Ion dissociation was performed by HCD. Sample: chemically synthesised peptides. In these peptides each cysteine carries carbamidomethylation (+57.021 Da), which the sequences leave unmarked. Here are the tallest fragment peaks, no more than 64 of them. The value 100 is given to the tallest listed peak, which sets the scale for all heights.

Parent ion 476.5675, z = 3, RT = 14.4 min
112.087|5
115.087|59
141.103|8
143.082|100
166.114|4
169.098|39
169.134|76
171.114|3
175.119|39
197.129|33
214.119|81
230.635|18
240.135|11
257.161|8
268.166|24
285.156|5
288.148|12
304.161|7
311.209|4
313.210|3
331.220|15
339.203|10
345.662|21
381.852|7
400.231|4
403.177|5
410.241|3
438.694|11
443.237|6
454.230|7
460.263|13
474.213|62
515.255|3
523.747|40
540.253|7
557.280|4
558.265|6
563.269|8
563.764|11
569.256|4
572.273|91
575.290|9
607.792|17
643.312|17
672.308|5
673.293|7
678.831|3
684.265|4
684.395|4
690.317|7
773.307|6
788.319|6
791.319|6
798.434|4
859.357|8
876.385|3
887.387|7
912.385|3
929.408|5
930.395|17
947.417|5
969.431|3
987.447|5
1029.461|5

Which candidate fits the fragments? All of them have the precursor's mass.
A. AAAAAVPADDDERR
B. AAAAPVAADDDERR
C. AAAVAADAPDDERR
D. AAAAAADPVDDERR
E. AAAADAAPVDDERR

Answer: B (AAAAPVAADDDERR). Matches (b and y ions) = 19 for A, 22 for B, 15 for C, 16 for D and 16 for E.

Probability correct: 0.99
Ions assigned: 175.119 y1+ | 331.220 y2+ | 166.114 y2++ | 460.263 y3+ | 230.635 y3++ | 575.290 y4+ | 288.148 y4++ | 690.317 y5+ | 345.662 y5++ | 403.177 y6++ | 876.385 y7+ | 438.694 y7++ | 947.417 y8+ | 474.213 y8++ | 523.747 y9++ | 572.273 y10++ | 607.792 y11++ | 643.312 y12++ | 678.831 y13++ | 143.082 b2+ | 214.119 b3+ | 285.156 b4+ | 313.210 y2-H2O+ | 443.237 y3-NH3+ | 557.280 y4-H2O+ | 558.265 y4-NH3+ | 672.308 y5-H2O+ | 673.293 y5-NH3+ | 788.319 y6-NH3+ | 859.357 y7-NH3+ | 929.408 y8-H2O+ | 930.395 y8-NH3+ | 1029.461 y9-NH3+ | 563.269 y10-H2O++ | 563.764 y10-NH3++ | 115.087 a2+ | 257.161 a4+ | 141.103 internal-AP-CO | 169.098 internal-AP | 169.134 internal-PV-CO | 171.114 internal-VA | 197.129 internal-PV | 240.135 internal-AAP | 268.166 internal-APV | 339.203 internal-AAPV | 454.230 internal-PVAAD | 569.256 internal-PVAADD | 112.087 imm. R-NH3